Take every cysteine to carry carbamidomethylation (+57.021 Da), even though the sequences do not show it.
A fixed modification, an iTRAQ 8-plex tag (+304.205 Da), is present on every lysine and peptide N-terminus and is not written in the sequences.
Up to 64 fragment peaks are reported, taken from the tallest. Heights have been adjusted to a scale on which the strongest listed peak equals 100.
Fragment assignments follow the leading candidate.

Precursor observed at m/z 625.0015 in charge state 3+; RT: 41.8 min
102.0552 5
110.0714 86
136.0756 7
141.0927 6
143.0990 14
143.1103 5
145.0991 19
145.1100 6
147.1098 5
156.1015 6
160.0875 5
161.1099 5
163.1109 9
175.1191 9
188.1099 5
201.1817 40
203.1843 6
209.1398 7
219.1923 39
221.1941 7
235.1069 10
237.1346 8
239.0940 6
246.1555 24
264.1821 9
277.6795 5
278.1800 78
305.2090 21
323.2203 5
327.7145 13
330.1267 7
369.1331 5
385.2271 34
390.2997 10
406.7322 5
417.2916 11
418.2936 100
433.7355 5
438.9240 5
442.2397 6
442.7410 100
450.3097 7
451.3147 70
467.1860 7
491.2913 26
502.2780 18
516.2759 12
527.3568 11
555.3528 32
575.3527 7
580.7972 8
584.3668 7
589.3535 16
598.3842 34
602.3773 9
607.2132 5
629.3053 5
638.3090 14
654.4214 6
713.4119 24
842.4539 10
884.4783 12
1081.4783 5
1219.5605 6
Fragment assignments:
* 451.3147 = y1 +K
* 598.3842 = y2 +F
* 713.4119 = y3 +D
* 842.4539 = y4 +E
* 418.2936 = b1 +L
* 555.3528 = b2 +H
* 278.1800 = b2^2
* 654.4214 = b3 +V
* 327.7145 = b3^2
* 385.2271 = b4^2 +D
* 884.4783 = b5 +D
* 442.7410 = b5^2
* 516.2759 = b6^2 +F
* 580.7972 = b7^2 +E
* 638.3090 = b8^2 +D
* 433.7355 = b5-H2O^2
* 629.3053 = b8-H2O^2
* 390.2997 = a1
* 527.3568 = a2
* 209.1398 = internal HV-CO
* 237.1346 = internal HV
* 330.1267 = internal VDD
* 467.1860 = internal HVDD
* 102.0552 = imm(E)
* 110.0714 = imm(H)
* 305.2090 = whole tag
Best candidate: LHVDDFEDFK
Confidence: near certain
Runners-up: none
Modified residues: only the fixed ones
Elemental formula: C72[13C]14H129N19[15N]2O25
Calculated monoisotopic mass: 1871.9879 Da
Error: -2.8 ppm
Observed mass: 1871.983 Da
Stretches of unproven order: none

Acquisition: Source organism: Penaeus vannamei. Sample conditions: material: hepatopancreas; treatment: white spot syndrome virus infection; time: 12 h post infection. Peptides were produced with trypsin as the protease. Note that the instrument was Q Exactive HF.